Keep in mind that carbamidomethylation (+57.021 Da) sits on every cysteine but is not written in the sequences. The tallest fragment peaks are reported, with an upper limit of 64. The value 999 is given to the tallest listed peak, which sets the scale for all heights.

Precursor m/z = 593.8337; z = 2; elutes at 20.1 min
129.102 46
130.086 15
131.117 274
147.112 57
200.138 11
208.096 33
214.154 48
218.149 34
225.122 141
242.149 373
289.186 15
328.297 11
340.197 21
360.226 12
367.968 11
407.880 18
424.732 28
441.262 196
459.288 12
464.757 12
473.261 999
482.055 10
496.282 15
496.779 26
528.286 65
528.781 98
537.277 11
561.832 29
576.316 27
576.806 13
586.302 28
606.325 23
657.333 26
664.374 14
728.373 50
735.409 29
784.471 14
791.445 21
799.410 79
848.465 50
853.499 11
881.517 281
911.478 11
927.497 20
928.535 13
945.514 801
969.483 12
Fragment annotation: {"y(1)-18": 129.102, "y(1)-17": 130.086, "y(1)": 147.112, "y(2)-18": 200.138, "a(2)": 214.154, "y(2)": 218.149, "b(2)-17": 225.122, "b(2)": 242.149, "y(3)": 289.186, "PGGK internal": 340.197, "y(4)": 360.226, "y(9)(2+)": 424.732, "y(10)-64(2+)": 441.262, "y(5)": 459.288, "y(10)(2+)": 473.261, "y(11)-17(2+)": 528.781, "precursor-64(2+)": 561.832, "PGGKM(+15.99)V internal": 586.302, "y(6)": 606.325, "b(7)-64": 664.374, "b(7)": 728.373, "y(8)": 791.445, "y(9)": 848.465, "y(10)-64": 881.517, "y(10)": 945.514}
Best candidate: LQPGGKM(+15.99)VAAAK
P(correct): 0.99
Lower-ranked matches: none in contention
Theoretical neutral mass: 1185.6540 Da | Precursor mass error: -1.0 ppm | Matched intensity: 82% | Protein: Talin-1 (TLN1, Q9Y490) | Location: 994-1005 | Organism: Homo sapiens

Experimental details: Origin (species): Homo sapiens. How were the ions fragmented? By HCD.